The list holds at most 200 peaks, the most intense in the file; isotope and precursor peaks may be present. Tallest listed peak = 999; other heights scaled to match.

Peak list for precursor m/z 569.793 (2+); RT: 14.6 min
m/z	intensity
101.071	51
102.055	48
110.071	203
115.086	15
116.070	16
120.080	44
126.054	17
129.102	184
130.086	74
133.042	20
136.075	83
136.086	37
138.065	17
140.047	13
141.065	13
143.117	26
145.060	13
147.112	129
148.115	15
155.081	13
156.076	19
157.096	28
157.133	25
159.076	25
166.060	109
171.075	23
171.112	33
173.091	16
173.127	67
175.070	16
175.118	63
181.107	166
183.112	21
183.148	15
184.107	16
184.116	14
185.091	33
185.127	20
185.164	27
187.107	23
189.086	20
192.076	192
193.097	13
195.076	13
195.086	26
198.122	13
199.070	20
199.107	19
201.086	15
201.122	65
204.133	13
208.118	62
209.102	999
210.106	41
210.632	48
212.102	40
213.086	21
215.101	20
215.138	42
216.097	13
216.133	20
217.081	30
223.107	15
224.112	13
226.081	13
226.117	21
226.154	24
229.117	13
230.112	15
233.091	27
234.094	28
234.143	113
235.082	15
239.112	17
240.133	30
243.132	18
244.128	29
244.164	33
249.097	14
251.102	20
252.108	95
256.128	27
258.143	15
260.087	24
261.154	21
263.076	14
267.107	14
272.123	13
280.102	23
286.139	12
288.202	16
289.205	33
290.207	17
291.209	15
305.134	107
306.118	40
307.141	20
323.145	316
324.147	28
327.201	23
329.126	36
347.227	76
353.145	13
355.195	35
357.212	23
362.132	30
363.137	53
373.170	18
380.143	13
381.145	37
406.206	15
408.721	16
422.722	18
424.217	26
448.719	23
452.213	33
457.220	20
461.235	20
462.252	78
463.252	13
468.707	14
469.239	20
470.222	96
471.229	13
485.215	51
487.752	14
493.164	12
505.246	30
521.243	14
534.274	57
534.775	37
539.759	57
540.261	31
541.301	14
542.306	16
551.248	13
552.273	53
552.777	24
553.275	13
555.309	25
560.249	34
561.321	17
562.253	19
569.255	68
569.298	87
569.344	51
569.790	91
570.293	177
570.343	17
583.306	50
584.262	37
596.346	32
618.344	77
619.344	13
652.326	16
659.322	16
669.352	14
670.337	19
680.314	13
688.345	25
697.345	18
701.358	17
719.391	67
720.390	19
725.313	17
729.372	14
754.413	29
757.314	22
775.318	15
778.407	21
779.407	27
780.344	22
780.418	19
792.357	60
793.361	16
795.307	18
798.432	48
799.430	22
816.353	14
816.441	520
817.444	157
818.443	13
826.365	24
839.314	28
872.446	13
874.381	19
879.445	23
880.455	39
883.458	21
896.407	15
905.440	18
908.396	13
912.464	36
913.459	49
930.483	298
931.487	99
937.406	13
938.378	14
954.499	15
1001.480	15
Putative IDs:
  AHNPTGVDLSK, 99%
PTMs: none
Molecular formula: C48H79N15O17
Calculated monoisotopic mass: 1137.5778 Da
Matched intensity: 58%
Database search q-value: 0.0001
Source protein: Aspartate aminotransferase (LOC116291719, A0A6P8HQA5)
Neutral mass: 1137.571 Da
Order taken from the database: none
Identified fragments: b2 209.10, y8 816.44, b3 323.15, y9 930.48, immonium H 110.07, y1-H2O 129.10, a2 181.11, y8 M+1 817.44, y1 147.11, y2 234.14, b3-H2O 305.13, y9 M+1 931.49, int PTGVD 470.22, int HN 252.11, precursor²⁺ 569.79, y4 462.25, y6 618.34, y3 347.23, y1-NH3 130.09, y7 719.39, int LS-CO 173.13, int LS 201.12, b8 792.36, y10²⁺ 534.27, int PTGVDL 583.31, y9-NH3 913.46, y8-H2O 798.43, b2 M+1 210.11, b3-NH3 306.12, int NP 212.10, y10²⁺ M+1 534.78, int PTGV 355.20, b6-H2O 560.25, int PT-CO 171.11, int TGV-H2O 240.13, b3 M+1 324.15, int GV 157.10, int PTG 256.13, int TG 159.08, int VD-CO 187.11, y8-H2O M+1 799.43, int LS-H2O 183.11, y2-H2O 216.13, int VD 215.10, y7 M+1 720.39, int PT 199.11, b9 905.44, int TGVD 373.17, y5 561.32, y8²⁺ 408.72, int NP-CO 184.11, b8 M+1 793.36, b7-H2O 659.32, y1 M+1 148.12, int TGV 258.14, b5 521.24, int TG-H2O 141.07, y8 M+2 818.44, y4 M+1 463.25, int HN-CO 224.11, int GVD 272.12, int DL 229.12, y6 M+1 619.34, int PTGVD M+1 471.23

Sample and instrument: This one is from Actinia fragacea. The protease here was trypsin. Instrument used: Q Exactive HF. Fragmentation used: HCD.